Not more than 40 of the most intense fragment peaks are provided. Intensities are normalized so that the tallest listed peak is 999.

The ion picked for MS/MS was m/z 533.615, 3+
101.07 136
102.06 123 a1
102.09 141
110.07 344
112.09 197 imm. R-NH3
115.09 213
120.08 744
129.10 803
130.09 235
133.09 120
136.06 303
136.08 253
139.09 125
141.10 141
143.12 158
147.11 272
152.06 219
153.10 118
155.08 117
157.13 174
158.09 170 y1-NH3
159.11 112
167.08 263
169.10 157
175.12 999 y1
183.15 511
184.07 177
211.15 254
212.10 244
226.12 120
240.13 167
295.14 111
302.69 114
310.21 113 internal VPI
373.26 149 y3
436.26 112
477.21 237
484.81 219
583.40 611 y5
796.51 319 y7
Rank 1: EAT(ph)PNPINVPIVVR
Certainty: 90%
Chemical formula: C68H116N19O23P; Matched intensity: 27%; Cleavages seen: 4 of 13; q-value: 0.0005; Source protein: BOD1/SHG1 domain-containing protein (NCU01466, Q7RXW5); Position in protein: 21-34; Organism: Neurospora crassa; Neutral mass: 1597.823 Da; Residues the ladder does not order: E1-I7, N8-V9, P10-I11

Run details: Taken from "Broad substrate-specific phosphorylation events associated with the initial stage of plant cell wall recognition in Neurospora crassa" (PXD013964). The biological source of the sample is Neurospora crassa. Conditions of this sample: strain: FGSC 2489; genotype: wild type; medium: Vogel's salts, pre-grown on 2% sucrose; treatment: D-xylose; dose: 2 mM; time: 2 minute; extract: IMAC phosphopeptide enrichment. Digestion protease: trypsin. Instrument = Q Exactive.